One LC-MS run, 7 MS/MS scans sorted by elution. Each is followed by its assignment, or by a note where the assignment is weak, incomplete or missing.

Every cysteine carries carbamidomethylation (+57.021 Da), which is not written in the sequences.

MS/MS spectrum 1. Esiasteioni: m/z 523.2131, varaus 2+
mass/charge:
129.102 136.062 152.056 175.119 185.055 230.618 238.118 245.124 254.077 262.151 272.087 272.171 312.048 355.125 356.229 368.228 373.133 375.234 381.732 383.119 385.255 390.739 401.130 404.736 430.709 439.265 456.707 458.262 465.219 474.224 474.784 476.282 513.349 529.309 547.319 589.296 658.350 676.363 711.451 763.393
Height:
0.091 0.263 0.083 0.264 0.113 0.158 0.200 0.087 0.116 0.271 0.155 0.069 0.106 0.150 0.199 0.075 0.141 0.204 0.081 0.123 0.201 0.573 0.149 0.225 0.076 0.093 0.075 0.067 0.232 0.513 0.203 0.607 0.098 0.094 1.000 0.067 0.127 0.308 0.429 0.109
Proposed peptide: S[+79.9663]DSEATISR
ID confidence: 85%
Alternatives: SDS[+79.9663]EATISR 10%
Molecular formula: C37H65N12O21P; Share of listed intensity explained: 50%; Observed mass: 1044.412 Da
Peaks accounted for for the first candidate: 547.319 = y5 | 476.282 = y4 | 474.224 = precursor-98^2+ | 676.363 = y6 | 262.151 = y2 | 175.119 = y1 | 375.234 = y3 | 272.087 = b3-98 | 401.130 = b4-98 | 658.350 = y6-18 | 185.055 = b2-98 | 763.393 = y7 | 529.309 = y5-18 | 245.124 = y2-17 | 430.709 = y8-18^2+

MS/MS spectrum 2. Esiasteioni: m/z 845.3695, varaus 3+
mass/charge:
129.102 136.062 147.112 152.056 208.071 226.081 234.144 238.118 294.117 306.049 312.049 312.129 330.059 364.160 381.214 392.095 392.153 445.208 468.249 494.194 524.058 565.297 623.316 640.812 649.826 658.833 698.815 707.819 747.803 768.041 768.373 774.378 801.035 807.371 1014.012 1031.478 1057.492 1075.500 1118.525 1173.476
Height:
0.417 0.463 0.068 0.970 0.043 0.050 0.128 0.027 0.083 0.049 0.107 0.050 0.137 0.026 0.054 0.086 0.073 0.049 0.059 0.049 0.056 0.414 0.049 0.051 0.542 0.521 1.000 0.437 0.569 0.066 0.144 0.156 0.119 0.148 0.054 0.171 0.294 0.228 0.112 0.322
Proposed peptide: QNS[+79.9663]PAGNKENIKPNETS[+79.9663]PSFSK
ID confidence: 70%
Alternatives: QNS[+79.9663]PAGNKENIKPNET[+79.9663]SPSFSK 20%
Observed mass: 2533.087 Da
Peaks accounted for for the first candidate: 129.102 = y1-18 | 565.297 = y5 | 1173.476 = y10 | 1075.500 = y10-98 | 234.144 = y2 | 392.095 = b3-18 | 147.112 = y1 | 468.249 = y4 | 1014.012 = y19-98^2+ | 381.214 = y3 | 226.081 = b2-17 | 312.129 = b3-98

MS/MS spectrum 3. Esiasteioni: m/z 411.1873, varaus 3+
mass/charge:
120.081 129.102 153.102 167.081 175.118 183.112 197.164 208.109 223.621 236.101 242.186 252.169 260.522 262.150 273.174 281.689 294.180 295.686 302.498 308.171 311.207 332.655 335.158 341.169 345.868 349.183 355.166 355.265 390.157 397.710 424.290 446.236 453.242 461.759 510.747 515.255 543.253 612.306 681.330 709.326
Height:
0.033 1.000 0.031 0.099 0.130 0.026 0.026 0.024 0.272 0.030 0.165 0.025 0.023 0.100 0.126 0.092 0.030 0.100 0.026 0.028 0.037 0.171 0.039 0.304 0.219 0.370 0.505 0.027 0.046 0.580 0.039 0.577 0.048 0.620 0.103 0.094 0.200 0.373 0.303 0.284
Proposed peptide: LKLS[+79.9663]PS[+79.9663]PSSR
ID confidence: 99%
Alternatives: nothing close
Molecular formula: C46H84N14O21P2; Share of listed intensity explained: 31%; Observed mass: 1230.540 Da
Peaks accounted for: 446.236 = y4 | 612.306 = y6-98 | 349.183 = y3 | 223.621 = y4^2+ | 242.186 = b2 | 175.118 = y1 | 510.747 = y9-98^2+ | 262.150 = y2 | 515.255 = y5-98 | 390.157 = y7-98^2+ | 424.290 = b4-98 | 355.265 = b3

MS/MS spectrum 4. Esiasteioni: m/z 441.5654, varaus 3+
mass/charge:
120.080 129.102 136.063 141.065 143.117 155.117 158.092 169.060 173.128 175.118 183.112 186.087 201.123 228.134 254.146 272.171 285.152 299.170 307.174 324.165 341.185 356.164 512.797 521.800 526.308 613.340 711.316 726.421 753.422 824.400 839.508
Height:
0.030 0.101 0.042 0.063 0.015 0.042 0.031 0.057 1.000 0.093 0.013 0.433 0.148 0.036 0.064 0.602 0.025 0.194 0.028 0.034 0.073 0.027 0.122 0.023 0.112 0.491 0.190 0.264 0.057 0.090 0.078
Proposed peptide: TVANLLSGKS[+79.9663]PR
ID confidence: 98%
Alternatives: nothing close
Molecular formula: C53H96N17O20P; Share of listed intensity explained: 88%; Observed mass: 1321.674 Da
Peaks accounted for: 173.128 = a2 | 272.171 = y2 | 613.340 = y6-98 | 186.087 = internal-AN | 726.421 = y7-98 | 299.170 = internal-ANL | 711.316 = y6 | 201.123 = b2 | 512.797 = y10-98^2+ | 526.308 = y5-98 | 175.118 = y1 | 824.400 = y7 | 839.508 = y8-98 | 254.146 = b3-18 | 228.134 = internal-NL | 158.092 = y1-17 | 307.174 = y6-98^2+ | 356.164 = y6^2+ | 285.152 = internal-VAN | 183.112 = b2-18

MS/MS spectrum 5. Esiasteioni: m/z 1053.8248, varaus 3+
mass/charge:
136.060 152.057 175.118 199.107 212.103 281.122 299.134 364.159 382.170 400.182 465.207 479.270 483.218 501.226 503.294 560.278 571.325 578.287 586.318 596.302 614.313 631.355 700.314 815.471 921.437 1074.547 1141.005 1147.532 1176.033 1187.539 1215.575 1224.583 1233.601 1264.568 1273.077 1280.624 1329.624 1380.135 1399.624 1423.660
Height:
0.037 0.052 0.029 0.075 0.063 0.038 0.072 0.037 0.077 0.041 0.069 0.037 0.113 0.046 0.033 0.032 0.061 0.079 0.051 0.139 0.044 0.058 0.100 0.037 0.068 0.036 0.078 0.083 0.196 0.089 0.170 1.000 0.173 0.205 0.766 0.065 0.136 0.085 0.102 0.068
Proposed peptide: TPNSTLPPAGRPSEEPEPDY[+79.9663]EAIQTLNR
ID confidence: 90%
Alternatives: nothing close
Molecular formula: C132H208N37O51P; Share of listed intensity explained: 31%; Observed mass: 3158.453 Da
Peaks accounted for: 1264.568 = y22-18^2+ | 596.302 = b6-18 | 483.218 = b5-18 | 1399.624 = y11 | 700.314 = y11^2+ | 1187.539 = y9 | 1141.005 = y19^2+ | 382.170 = b4-18 | 199.107 = b2 | 299.134 = internal-PNS | 631.355 = y5 | 586.318 = b12-18^2+ | 501.226 = b5 | 614.313 = b6 | 400.182 = b4 | 281.122 = internal-PNS-18 | 815.471 = y7 | 479.270 = internal-PPAGR | 503.294 = y4 | 175.118 = y1

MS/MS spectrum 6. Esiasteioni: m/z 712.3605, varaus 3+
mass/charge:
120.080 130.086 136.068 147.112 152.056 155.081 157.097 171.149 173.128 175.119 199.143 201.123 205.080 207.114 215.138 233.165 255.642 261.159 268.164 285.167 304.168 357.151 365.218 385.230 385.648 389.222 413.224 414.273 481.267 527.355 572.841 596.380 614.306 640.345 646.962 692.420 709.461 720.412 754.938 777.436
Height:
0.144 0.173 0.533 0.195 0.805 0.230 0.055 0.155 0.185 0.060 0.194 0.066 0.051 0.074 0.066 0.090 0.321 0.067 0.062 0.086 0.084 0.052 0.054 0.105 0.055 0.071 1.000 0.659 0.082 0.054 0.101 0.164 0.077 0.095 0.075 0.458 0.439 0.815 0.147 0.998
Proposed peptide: RQQPPLGPSS[+79.9663]SLLS[+79.9663]LPGLK
ID confidence: 45%
Alternatives: RQQPPLGPSSS[+79.9663]LLS[+79.9663]LPGLK 30%; RQQPPLGPS[+79.9663]SSLLS[+79.9663]LPGLK 25%
Observed mass: 2134.060 Da
Peaks accounted for for the first candidate: 413.224 = b3 | 777.436 = b7 | 720.412 = b6 | 414.273 = y4 | 692.420 = a6 | 709.461 = y7-98 | 255.642 = b4^2+ | 155.081 = internal-GP | 147.112 = y1 | 173.128 = internal-SL-28 | 130.086 = y1-17 | 596.380 = y6-98 | 385.230 = a3 | 285.167 = b2 | 304.168 = b5^2+ | 481.267 = b9^2+ | 207.114 = b3^2+ | 389.222 = b7^2+ | 201.123 = internal-SL | 268.164 = internal-PLG | 365.218 = internal-PPLG | 527.355 = y5

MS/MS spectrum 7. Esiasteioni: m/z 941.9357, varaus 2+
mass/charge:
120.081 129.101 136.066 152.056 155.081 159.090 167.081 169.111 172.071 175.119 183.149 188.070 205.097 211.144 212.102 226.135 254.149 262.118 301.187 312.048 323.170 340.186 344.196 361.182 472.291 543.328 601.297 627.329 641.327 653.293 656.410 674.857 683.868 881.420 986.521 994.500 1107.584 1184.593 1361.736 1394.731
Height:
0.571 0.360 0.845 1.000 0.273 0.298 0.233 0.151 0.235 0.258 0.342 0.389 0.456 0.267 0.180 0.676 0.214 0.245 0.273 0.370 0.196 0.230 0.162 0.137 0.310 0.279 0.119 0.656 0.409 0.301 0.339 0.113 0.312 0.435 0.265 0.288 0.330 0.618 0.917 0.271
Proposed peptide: KPFVALGSGEES[+79.9663]PLEGW
ID confidence: 98%
Alternatives: nothing close
Molecular formula: C83H124N19O29P; Share of listed intensity explained: 32%; Observed mass: 1881.857 Da
Peaks accounted for: 1184.593 = b12-98 | 120.081 = imm. F | 205.097 = y1 | 641.327 = b13-98^2+ | 656.410 = b6 | 472.291 = b4 | 159.090 = imm. W | 543.328 = b5 | 1394.731 = b14-98 | 986.521 = b10 | 262.118 = y2 | 340.186 = internal-PLE | 344.196 = internal-PFV | 601.297 = y5

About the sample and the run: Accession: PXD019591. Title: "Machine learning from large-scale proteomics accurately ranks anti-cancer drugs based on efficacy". Derived from Homo sapiens. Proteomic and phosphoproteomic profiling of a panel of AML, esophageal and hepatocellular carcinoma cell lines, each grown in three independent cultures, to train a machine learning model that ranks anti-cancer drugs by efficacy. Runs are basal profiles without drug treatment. Experimental condition: material: cancer cell line. Digestion: trypsin. Spectrometer: Q Exactive Plus.